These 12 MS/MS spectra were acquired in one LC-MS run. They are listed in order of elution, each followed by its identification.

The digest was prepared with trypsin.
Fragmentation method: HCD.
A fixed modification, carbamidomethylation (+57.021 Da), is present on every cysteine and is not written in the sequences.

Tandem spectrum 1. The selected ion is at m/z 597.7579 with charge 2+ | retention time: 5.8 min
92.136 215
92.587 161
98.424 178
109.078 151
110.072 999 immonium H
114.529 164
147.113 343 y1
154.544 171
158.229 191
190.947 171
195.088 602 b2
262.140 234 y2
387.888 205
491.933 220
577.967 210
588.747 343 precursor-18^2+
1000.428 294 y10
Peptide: HGTSSSSSMADK
Confidence: 90%

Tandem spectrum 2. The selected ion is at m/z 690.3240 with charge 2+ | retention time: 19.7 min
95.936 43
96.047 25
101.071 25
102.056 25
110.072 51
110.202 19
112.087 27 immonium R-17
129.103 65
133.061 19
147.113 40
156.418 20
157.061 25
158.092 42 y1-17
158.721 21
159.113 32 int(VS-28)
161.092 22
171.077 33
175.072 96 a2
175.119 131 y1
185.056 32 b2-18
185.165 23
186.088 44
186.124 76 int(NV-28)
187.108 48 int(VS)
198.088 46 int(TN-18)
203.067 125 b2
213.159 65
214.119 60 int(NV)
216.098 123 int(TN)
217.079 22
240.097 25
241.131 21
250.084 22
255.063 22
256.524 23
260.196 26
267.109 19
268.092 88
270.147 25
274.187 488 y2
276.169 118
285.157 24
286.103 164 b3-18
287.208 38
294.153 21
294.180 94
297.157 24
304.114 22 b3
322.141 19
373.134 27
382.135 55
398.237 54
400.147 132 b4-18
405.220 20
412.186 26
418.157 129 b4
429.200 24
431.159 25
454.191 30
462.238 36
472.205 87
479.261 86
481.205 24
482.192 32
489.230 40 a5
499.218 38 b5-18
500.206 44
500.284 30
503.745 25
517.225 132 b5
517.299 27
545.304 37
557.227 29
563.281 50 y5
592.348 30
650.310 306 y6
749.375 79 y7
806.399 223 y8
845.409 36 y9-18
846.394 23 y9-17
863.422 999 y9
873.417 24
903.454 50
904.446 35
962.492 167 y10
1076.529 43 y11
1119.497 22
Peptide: DSTNVGGVSSSDVR
Confidence: 99%

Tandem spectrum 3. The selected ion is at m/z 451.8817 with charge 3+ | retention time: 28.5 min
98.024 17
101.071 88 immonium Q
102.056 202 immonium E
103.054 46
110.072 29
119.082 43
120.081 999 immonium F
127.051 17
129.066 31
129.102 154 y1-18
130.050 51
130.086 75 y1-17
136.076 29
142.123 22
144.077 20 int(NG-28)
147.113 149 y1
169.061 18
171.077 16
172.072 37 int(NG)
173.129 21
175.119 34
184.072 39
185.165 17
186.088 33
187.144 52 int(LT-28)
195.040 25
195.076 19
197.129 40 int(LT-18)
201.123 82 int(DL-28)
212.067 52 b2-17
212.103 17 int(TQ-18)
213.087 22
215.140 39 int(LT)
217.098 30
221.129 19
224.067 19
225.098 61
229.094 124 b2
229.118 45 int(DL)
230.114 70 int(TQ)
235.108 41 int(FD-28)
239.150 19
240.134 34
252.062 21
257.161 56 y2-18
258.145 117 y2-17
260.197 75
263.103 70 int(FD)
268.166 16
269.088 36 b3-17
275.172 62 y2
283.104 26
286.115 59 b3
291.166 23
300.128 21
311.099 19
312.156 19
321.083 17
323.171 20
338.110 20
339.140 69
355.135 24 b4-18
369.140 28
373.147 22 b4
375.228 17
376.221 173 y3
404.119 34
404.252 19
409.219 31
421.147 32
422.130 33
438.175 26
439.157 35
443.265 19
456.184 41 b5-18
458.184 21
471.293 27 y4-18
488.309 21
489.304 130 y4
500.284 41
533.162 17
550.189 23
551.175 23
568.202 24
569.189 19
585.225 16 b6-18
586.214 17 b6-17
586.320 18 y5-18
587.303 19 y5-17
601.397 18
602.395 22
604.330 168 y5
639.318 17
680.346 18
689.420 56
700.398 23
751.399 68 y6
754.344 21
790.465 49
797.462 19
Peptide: NNGSTEFDLTQK
Confidence: 99%

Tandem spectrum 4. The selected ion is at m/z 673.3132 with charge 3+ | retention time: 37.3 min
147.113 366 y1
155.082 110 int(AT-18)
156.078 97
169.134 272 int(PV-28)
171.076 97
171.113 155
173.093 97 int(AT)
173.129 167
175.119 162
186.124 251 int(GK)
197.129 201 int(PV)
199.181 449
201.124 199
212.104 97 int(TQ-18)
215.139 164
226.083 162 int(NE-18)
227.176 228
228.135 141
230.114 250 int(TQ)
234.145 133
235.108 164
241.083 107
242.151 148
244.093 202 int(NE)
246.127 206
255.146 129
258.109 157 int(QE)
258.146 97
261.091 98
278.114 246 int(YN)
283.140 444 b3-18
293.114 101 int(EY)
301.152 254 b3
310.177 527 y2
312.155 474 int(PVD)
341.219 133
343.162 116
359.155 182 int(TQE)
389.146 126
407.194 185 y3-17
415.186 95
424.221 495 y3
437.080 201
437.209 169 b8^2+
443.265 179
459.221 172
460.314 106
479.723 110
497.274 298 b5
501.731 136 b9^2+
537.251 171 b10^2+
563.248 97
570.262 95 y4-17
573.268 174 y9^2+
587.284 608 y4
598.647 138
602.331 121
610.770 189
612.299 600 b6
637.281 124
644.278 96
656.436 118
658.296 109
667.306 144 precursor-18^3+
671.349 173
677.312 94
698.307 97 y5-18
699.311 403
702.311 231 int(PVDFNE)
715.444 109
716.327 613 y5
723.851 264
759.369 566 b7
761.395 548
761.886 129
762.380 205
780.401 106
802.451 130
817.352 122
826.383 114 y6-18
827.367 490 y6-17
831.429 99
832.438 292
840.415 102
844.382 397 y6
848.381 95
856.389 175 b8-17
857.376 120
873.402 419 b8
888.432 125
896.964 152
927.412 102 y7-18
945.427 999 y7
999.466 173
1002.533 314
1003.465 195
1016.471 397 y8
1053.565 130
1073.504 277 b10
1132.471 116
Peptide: DGKPVDFNEATQEYNYK
Confidence: 99%

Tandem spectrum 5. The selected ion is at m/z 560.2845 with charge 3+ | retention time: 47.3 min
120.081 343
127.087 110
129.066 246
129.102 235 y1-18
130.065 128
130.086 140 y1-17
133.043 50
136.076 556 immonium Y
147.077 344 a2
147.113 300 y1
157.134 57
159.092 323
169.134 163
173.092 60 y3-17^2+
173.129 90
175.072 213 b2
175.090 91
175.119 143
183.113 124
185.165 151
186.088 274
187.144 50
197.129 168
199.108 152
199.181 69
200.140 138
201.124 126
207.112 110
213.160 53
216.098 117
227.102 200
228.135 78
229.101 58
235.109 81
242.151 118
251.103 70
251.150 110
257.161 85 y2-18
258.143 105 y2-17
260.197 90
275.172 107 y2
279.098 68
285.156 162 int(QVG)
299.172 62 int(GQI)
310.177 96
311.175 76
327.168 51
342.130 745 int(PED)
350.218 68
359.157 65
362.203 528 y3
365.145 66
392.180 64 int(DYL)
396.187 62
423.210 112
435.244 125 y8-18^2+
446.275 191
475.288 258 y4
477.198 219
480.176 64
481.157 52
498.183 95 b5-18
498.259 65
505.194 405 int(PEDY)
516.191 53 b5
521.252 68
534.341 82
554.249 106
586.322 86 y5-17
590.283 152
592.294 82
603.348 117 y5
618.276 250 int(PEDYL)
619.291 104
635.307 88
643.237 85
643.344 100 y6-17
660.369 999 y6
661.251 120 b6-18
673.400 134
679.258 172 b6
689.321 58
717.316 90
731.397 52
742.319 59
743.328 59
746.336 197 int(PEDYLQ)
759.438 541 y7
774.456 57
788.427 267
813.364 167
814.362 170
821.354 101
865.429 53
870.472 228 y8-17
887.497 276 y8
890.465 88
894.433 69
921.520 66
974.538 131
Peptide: SSPEDYLQVGQISQK
Confidence: 99%

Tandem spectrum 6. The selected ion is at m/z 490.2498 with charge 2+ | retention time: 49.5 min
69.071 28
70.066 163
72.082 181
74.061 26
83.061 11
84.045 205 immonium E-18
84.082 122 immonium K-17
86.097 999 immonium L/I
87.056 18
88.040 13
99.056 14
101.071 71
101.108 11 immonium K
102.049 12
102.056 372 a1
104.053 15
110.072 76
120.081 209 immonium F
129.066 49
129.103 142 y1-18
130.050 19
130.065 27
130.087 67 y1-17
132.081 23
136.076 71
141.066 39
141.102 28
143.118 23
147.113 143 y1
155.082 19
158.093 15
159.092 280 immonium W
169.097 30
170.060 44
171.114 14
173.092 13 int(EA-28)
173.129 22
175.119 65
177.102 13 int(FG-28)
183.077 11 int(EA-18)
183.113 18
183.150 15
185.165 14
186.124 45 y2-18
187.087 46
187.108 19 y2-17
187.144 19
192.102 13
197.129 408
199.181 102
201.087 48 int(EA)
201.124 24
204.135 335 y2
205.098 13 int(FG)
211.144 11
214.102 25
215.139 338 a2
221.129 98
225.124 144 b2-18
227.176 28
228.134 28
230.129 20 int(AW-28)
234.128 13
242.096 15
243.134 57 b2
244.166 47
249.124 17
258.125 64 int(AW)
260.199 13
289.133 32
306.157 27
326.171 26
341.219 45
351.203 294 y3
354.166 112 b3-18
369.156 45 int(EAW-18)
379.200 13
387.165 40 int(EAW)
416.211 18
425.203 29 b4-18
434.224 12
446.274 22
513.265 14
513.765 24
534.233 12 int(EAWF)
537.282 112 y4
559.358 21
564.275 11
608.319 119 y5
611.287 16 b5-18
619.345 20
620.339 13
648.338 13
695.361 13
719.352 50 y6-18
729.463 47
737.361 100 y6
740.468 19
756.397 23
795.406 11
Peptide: ELEAWFGK
Confidence: 99%

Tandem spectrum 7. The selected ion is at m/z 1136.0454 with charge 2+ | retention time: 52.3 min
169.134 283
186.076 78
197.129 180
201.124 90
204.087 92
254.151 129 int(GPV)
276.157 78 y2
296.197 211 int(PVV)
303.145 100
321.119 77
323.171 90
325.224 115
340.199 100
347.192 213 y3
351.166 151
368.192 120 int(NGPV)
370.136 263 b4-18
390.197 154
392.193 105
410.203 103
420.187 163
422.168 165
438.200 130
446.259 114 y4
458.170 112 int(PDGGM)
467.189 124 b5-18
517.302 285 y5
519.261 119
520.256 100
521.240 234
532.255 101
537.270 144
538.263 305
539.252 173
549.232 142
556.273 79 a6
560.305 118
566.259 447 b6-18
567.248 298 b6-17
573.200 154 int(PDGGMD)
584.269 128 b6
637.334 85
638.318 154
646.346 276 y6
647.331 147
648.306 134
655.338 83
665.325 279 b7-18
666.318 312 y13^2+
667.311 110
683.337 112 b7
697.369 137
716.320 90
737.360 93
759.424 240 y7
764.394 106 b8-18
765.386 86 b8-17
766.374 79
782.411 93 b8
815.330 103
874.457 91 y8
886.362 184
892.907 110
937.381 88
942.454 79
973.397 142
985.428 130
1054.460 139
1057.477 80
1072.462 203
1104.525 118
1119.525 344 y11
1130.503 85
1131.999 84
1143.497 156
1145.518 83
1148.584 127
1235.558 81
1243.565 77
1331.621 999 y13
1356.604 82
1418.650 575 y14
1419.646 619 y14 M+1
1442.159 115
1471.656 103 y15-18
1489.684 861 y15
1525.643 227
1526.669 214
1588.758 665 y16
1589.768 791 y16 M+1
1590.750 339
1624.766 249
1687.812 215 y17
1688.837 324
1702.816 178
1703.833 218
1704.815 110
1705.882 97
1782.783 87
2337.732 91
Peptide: ESNGPVVVASPDGGMDIEAVAEK
Confidence: 99%

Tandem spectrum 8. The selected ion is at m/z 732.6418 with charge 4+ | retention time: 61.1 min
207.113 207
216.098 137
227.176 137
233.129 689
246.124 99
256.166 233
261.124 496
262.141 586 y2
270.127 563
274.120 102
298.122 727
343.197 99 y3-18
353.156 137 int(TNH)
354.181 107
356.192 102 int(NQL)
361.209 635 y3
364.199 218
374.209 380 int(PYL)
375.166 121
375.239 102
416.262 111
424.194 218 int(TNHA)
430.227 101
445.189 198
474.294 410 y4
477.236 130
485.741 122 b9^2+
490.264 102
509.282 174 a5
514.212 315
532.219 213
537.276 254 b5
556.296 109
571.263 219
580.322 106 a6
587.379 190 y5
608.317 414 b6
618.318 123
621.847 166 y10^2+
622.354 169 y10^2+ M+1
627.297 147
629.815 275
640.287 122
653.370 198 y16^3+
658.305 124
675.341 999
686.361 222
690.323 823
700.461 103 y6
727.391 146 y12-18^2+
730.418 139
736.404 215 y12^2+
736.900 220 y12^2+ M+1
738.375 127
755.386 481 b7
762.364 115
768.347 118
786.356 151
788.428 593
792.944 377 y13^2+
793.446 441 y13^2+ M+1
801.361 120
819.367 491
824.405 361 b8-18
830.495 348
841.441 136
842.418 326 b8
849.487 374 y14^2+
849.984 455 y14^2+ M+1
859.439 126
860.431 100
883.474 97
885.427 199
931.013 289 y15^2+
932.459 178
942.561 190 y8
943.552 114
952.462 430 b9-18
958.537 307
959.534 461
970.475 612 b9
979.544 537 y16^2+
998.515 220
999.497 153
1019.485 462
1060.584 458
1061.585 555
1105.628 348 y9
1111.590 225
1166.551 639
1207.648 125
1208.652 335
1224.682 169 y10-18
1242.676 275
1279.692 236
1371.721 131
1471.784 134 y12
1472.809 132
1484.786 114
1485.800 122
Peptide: ALTNHAFSQPYLLTQHYNQLLIVDK
Confidence: 99%
Probable second peptide in the scan: SWTIQYGSGDAAGILGQDTVR, charge 3, m/z 732.36; its peaks: b2 274.120, b3 375.166, y3 375.239, y4 490.264, y5 618.318, y6 675.341, y7 788.428, y9 958.537

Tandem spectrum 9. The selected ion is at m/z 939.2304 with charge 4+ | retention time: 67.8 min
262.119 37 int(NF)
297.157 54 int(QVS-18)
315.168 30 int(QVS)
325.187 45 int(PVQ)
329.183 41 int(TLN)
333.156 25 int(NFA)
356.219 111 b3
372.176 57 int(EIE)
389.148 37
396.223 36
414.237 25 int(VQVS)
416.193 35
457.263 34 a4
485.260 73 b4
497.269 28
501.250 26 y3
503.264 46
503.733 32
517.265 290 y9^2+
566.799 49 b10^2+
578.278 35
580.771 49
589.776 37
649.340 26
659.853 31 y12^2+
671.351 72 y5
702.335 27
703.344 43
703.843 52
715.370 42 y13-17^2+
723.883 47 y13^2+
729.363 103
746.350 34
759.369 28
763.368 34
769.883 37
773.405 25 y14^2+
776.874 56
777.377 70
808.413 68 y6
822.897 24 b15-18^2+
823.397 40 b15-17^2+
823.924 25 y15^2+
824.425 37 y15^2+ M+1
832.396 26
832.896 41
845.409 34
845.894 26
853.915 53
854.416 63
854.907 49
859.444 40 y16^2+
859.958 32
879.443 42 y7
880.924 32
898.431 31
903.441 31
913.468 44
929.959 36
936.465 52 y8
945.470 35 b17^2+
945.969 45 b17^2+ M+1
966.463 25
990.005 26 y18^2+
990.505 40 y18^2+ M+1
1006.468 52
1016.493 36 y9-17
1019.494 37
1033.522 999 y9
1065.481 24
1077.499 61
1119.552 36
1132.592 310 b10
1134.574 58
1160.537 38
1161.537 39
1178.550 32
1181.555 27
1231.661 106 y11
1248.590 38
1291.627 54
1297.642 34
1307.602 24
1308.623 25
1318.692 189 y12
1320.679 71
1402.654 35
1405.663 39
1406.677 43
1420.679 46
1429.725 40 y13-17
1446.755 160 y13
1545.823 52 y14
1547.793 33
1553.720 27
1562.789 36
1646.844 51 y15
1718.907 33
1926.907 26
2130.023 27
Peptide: LEIEPVQVSHDQDATLNFATVQSVVPGAHGLYYR
Confidence: 99%

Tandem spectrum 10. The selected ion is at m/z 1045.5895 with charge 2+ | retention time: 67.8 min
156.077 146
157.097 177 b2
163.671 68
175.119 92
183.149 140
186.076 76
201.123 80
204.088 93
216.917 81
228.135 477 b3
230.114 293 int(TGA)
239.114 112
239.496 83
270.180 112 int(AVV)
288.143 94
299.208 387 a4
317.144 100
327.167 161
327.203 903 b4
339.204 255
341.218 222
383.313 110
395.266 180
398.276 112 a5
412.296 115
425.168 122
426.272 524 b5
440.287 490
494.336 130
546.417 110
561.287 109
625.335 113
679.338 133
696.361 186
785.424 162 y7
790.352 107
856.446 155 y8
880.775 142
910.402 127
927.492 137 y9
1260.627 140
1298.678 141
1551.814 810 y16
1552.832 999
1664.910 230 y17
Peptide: VGAVVIPLNTGAAAAGIAAYYK
Confidence: 90%

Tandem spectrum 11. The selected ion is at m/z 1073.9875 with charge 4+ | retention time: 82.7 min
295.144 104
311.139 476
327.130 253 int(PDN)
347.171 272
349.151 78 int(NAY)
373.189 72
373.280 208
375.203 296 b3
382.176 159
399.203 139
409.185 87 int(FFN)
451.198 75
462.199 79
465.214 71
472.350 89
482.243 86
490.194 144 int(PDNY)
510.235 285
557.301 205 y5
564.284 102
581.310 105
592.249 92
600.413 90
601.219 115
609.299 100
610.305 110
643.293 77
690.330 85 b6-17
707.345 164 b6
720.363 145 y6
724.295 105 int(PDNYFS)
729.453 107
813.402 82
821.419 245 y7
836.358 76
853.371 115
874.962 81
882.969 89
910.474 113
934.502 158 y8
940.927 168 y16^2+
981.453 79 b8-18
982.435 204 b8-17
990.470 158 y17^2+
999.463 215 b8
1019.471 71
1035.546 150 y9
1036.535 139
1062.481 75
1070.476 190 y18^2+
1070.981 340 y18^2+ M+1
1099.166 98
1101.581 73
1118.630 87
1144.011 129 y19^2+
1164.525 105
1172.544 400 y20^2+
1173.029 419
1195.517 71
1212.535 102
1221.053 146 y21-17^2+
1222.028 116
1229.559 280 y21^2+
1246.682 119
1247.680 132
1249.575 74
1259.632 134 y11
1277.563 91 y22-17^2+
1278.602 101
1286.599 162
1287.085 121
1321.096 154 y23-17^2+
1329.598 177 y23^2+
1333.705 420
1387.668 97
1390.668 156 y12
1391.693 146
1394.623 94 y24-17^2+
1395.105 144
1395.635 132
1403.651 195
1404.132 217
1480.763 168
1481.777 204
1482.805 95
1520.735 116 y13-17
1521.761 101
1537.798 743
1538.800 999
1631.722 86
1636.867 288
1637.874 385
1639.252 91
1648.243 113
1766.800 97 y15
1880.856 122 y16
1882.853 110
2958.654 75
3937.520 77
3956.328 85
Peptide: NIFFNAYEPDNYFSLNGFCVNNDFMSHTLTYSSHVK
Confidence: 99%
Probable second peptide in the scan: YFAQVGFSQQNFEQVILK, charge 2, m/z 1073.55; its peaks: b2 311.139, y3 373.280, b3 382.176, y4 472.350, b4 510.235, b5 609.299, y10 1246.682, y11 1333.705, y12 1480.763, y13 1537.798, y14 1636.867

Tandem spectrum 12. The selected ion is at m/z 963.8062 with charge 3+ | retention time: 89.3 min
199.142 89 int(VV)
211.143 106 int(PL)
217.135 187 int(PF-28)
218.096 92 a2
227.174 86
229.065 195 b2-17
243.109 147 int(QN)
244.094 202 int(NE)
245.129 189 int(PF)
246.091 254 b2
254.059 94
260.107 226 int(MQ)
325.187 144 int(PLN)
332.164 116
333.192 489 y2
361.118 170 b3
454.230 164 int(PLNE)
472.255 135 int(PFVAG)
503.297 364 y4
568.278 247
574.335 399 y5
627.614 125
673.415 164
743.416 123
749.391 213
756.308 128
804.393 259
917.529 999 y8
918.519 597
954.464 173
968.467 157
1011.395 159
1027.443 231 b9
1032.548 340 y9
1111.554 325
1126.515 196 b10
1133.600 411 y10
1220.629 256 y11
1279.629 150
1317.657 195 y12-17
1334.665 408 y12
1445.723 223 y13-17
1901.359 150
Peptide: NMDPLNENVVGLMQNSTDPFVAGIWK
Confidence: 99%